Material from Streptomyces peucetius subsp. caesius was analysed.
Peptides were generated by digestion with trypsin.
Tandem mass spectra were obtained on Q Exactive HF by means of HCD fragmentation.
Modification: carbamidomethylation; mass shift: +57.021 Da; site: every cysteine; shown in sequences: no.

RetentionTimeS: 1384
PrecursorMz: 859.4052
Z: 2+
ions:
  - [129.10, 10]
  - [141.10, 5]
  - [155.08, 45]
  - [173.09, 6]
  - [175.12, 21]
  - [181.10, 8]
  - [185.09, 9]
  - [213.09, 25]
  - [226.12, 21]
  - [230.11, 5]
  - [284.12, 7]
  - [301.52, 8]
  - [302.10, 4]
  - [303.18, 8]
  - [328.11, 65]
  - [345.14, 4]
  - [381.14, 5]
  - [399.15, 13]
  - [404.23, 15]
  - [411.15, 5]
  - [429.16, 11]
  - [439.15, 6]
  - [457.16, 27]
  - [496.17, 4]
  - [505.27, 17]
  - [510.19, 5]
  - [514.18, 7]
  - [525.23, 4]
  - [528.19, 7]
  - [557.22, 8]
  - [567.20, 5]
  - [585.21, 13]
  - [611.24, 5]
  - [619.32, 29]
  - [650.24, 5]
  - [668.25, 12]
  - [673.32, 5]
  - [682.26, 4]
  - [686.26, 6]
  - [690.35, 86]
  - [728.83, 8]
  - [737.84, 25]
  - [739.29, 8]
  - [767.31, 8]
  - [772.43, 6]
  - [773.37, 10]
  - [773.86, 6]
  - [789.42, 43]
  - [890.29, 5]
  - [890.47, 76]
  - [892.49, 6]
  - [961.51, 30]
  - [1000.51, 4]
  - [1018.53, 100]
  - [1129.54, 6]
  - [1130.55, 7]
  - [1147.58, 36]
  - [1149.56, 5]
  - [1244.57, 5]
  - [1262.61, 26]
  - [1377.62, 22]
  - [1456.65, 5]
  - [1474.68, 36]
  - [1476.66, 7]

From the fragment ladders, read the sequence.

The precursor's neutral mass is 1716.796 Da, given m/z 859.4052 and charge 2+.

In the y series, reading runs from the C-terminus and begins at water plus a proton (19.018):
y1 175.12: +156.10 = R
y2 303.18: +128.06 = Q
y3 404.23: +101.05 = T
y4 505.27: +101.04 = T
y5 619.32: +114.05 = N
y6 690.35: +71.03 = A
y7 789.42: +99.07 = V
y8 890.47: +101.05 = T
y9 961.51: +71.04 = A
y10 1018.53: +57.02 = G
y11 1147.58: +129.05 = E
y12 1262.61: +115.03 = D
y13 1377.62: +115.01 = D
y14 1474.68: +97.06 = P
Gap between the last y ion and the whole peptide (MH+): 243.12 = tentatively D + K, or R + S, order unknown

What the steps support is [gap 243.12]PDDEGATVANTTQR; they leave the rest open.

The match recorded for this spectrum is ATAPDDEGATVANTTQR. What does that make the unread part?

243.12 Da is ATA, whose residues add up to 243.122.
Total: 1716.791 Da calculated, 1716.796 Da from the precursor.

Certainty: 0.99
Assigned peaks: 155.08 -> b2-H2O, 173.09 -> b2, 175.12 -> y1, 185.09 -> internal PD-CO, 213.09 -> internal PD, 226.12 -> b3-H2O, 230.11 -> internal TQ, 284.12 -> internal APD, 302.10 -> internal DEG, 303.18 -> y2, 328.11 -> internal PDD, 399.15 -> internal APDD, 404.23 -> y3, 457.16 -> internal PDDE, 505.27 -> y4, 514.18 -> internal PDDEG, 585.21 -> internal PDDEGA, 619.32 -> y5, 673.32 -> y6-NH3, 682.26 -> b7-H2O, 690.35 -> y6, 728.83 -> y14-H2O²⁺, 737.84 -> y14²⁺, 739.29 -> b8-H2O, 773.37 -> y15²⁺, 789.42 -> y7, 890.47 -> y8, 961.51 -> y9, 1000.51 -> y10-H2O, 1018.53 -> y10, 1130.55 -> y11-NH3, 1147.58 -> y11, 1262.61 -> y12, 1377.62 -> y13, 1474.68 -> y14